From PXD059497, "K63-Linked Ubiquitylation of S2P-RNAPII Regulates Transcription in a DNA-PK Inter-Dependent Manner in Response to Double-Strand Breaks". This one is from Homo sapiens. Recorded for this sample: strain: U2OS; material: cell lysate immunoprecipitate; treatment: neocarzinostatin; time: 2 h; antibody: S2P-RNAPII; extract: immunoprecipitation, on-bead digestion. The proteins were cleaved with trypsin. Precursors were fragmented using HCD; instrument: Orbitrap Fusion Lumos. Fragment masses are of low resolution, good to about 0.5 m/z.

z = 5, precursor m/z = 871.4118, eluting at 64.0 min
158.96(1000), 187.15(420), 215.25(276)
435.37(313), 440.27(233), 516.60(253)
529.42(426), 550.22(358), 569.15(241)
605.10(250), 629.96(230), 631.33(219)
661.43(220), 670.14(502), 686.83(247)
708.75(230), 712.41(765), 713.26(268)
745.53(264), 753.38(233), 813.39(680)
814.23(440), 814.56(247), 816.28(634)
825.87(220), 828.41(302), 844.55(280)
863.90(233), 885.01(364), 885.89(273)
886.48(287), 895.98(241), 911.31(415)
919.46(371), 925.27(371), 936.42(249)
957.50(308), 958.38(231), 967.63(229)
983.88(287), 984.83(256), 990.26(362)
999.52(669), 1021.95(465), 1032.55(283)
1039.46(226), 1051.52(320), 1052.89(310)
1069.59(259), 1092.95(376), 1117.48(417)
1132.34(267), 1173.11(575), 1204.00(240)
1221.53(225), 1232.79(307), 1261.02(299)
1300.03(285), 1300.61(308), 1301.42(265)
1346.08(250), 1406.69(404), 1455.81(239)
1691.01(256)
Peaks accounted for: 712.41 y6, 813.39 y7 +T, 999.52 y8 +W, 1300.61 y11 +DGE, 215.25 b2 +TL, 529.42 b5 +KGE, 745.53 b15²⁺, 1346.08 b37³⁺, 187.15 a2, 1032.55 b10 or b20²⁺, 713.26 y6 M+1, 814.23 y7 M+1, 1301.42 y11 M+1
Peptide call: TLKGETTTEAVDAATAEKVFKQYANDNGVDGEWTYDDATK
Confidence: strong, 90%
PTMs: none
Chemical formula: C188H286N48O71
Calculated monoisotopic mass: 4352.0244 Da
Precursor error: -0.4 ppm
Share of listed intensity explained: 25%